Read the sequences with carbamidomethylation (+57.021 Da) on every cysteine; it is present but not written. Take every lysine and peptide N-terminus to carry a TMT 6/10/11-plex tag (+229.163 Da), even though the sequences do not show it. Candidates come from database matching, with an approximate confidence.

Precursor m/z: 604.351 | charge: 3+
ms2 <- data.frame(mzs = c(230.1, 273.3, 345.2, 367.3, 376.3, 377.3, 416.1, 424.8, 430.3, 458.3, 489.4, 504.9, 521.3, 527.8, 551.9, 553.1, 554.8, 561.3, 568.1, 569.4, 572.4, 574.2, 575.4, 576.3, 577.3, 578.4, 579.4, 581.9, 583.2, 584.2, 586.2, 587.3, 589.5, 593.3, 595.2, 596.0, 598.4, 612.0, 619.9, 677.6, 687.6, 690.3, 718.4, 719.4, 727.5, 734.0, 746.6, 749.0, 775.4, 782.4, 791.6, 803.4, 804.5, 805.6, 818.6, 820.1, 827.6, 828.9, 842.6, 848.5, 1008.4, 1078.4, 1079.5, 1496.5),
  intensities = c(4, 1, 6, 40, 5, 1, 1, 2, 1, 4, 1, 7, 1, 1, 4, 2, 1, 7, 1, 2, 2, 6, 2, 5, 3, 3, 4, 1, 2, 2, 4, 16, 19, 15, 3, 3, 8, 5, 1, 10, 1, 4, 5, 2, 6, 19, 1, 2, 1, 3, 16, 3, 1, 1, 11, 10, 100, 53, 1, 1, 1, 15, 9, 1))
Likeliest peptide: DLMTLCDKK, near certain
PTMs: only the fixed ones
Cleavages seen: 8 of 8
Taxon: Saccharomyces cerevisiae
Measured neutral mass: 1810.031 Da
Order taken from the database: none
Identified fragments: 345.2 b1, 367.3 y2++, 376.3 y1, 377.3 y1 iso1, 424.8 y3++, 458.3 b2, 504.9 y4++, 589.5 b3, 598.4 precursor-H2O+++, 612.0 y6++, 677.6 y7++, 690.3 b4, 718.4 b8++, 734.0 y8++, 803.4 b5, 804.5 b5 iso1, 1078.4 b7, 1079.5 b7 iso1

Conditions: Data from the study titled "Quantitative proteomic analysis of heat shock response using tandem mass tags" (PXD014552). organism=Saccharomyces cerevisiae. Sample conditions: run type: fraction series; method: TMT 2-plex, multinotch SPS-MS3, Orbitrap Fusion; fraction: fraction 3. Fragments were measured at unit resolution, so match them within 0.5 m/z.